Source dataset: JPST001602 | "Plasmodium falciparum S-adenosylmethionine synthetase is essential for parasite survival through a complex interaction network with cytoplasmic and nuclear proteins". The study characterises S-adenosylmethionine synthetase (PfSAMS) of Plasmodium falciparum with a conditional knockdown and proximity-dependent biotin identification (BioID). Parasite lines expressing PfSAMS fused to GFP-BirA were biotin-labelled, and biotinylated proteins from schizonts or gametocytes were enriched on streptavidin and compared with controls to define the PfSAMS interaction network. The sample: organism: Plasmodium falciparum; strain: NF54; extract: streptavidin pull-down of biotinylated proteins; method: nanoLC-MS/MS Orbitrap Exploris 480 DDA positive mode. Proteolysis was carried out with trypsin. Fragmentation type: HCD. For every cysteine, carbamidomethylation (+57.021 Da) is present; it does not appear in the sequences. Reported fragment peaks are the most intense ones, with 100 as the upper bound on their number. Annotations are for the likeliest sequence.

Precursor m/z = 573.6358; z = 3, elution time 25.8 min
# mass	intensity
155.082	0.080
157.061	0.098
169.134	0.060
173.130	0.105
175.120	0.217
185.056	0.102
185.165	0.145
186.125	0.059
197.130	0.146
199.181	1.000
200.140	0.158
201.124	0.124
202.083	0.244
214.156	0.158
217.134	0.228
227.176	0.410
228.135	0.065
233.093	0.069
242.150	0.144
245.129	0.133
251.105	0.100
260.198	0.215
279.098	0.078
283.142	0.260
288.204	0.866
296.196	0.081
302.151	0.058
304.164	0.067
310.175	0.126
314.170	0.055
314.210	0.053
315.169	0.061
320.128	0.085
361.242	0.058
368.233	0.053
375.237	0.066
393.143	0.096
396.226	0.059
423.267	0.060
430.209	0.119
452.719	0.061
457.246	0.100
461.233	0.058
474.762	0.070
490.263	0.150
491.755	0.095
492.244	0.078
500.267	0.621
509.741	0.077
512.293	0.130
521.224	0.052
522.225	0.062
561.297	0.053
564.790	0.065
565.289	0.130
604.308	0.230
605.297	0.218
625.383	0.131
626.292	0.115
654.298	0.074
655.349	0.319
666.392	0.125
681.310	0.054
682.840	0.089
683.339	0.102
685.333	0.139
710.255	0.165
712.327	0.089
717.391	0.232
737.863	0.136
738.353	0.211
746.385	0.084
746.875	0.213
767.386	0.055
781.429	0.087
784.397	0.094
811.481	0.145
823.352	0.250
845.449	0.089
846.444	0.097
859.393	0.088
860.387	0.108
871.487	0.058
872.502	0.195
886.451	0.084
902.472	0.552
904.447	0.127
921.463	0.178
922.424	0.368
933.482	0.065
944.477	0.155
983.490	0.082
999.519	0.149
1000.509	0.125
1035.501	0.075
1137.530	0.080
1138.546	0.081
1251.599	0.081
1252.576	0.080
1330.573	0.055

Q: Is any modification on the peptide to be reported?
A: No.

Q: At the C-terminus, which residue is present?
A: Residue: lysine (K).

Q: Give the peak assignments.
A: 310.175 -> y2 +YK; 457.246 -> y3 +F; 685.333 -> y5 +NN; 784.397 -> y6 +V; 921.463 -> y7 +H; 461.233 -> y7²⁺; 1137.530 -> y9 +SE; 1251.599 -> y10 +N; 626.292 -> y10²⁺; 682.840 -> y11²⁺ +I; 746.875 -> y12²⁺ +Q; 227.176 -> b2 +II; 767.386 -> y6-NH3; 904.447 -> y7-NH3; 452.719 -> y7-NH3²⁺; 737.863 -> y12-H2O²⁺; 738.353 -> y12-NH3²⁺; 199.181 -> a2; 315.169 -> internal-INS; 683.339 -> y11²⁺+i

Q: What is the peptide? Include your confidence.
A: IIQINSEHVNNFYK
Confidence in the match: secure

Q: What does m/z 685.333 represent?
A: m/z 685.333 corresponds to y5, i.e. the last 5 residues (NNFYK), charge 1+.

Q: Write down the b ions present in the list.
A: b2.